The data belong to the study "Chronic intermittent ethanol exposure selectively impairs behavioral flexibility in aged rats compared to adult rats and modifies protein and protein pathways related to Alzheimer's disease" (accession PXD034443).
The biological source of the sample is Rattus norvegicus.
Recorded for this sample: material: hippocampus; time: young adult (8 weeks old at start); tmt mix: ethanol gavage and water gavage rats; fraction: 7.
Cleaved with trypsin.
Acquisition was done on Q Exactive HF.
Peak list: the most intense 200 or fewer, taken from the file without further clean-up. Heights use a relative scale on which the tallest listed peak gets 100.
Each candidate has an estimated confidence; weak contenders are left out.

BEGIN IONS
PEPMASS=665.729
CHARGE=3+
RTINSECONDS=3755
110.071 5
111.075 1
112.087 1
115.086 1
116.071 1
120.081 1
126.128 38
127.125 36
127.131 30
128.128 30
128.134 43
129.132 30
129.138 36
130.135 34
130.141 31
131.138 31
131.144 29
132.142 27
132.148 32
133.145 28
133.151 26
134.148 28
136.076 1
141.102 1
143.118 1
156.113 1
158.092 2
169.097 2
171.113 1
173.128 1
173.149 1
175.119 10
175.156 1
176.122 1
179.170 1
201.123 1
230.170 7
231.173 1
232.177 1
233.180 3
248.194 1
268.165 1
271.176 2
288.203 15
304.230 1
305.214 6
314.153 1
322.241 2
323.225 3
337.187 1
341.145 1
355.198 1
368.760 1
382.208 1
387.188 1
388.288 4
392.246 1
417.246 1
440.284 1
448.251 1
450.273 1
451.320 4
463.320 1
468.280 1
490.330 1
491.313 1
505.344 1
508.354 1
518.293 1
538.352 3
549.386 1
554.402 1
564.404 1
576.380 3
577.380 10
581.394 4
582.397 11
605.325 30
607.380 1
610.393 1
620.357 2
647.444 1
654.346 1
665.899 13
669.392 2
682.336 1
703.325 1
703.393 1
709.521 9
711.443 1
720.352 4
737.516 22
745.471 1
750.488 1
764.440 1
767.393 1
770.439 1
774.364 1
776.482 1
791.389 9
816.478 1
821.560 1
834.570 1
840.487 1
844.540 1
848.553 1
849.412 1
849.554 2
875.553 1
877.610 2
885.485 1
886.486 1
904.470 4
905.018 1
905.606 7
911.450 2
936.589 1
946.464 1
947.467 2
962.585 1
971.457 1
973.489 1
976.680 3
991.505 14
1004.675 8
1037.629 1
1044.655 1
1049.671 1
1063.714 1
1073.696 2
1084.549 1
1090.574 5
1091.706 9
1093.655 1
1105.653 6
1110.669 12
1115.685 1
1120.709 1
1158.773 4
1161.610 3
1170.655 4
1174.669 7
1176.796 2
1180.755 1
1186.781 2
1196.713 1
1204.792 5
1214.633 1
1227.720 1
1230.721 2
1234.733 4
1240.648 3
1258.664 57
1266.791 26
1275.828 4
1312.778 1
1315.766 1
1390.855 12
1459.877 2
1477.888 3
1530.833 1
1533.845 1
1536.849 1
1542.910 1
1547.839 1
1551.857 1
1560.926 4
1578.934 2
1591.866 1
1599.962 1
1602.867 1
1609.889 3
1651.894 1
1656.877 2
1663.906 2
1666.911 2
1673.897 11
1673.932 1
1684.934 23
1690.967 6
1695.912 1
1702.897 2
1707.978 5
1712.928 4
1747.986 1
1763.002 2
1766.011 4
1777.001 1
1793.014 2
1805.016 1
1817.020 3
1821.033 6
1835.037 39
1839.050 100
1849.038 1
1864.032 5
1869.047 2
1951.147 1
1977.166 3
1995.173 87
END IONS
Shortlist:
#1 [TMTpro]-K[TMTpro]PAVSIADSTELR (prob. 99%)
Modified residues: a TMTpro tag on the N-terminus and a TMTpro tag on K1
Elemental formula: C75[13C]14H153N19[15N]4O27
Share of listed intensity explained: 66%
Measured neutral mass: 1994.165 Da
Marked peaks:
m/z 175.119: y_1+
m/z 288.203: y_2+
m/z 417.246: y_3+
m/z 518.293: y_4+
m/z 605.325: y_5+
m/z 720.352: y_6+
m/z 791.389: y_7+
m/z 904.470: y_8+
m/z 991.505: y_9+
m/z 1090.574: y_10+
m/z 1161.610: y_11+
m/z 1258.664: y_12+
m/z 737.516: b_1+
m/z 834.570: b_2+
m/z 905.606: b_3+
m/z 1004.675: b_4+
m/z 1091.706: b_5+
m/z 1204.792: b_6+
m/z 1275.828: b_7+
m/z 1390.855: b_8+
m/z 1477.888: b_9+
m/z 1578.934: b_10+
m/z 1707.978: b_11+
m/z 158.092: y_1-NH3+
m/z 271.176: y_2-NH3+
m/z 703.325: y_6-NH3+
m/z 774.364: y_7-NH3+
m/z 973.489: y_9-H2O+
m/z 1240.648: y_12-H2O+
m/z 1073.696: b_5-H2O+
m/z 1186.781: b_6-H2O+
m/z 1459.877: b_9-H2O+
m/z 1560.926: b_10-H2O+
m/z 709.521: a_1+
m/z 877.610: a_3+
m/z 976.680: a_4+
m/z 1063.714: a_5+
m/z 1176.796: a_6+
m/z 1995.173: prec+
m/z 268.165: int PAV
m/z 355.198: int PAVS
m/z 387.188: int SIAD
m/z 468.280: int PAVSI
m/z 112.087: imm R-NH3
m/z 305.214: tag ion
m/z 126.128: reporter ion
m/z 127.125: reporter ion
m/z 127.131: reporter ion
m/z 128.128: reporter ion
m/z 128.134: reporter ion
m/z 129.132: reporter ion
m/z 129.138: reporter ion
m/z 130.135: reporter ion
m/z 130.141: reporter ion
m/z 131.138: reporter ion
m/z 131.144: reporter ion
m/z 132.142: reporter ion
m/z 132.148: reporter ion
m/z 133.145: reporter ion
m/z 133.151: reporter ion
m/z 134.148: reporter ion
m/z 176.122: y_1+ M+1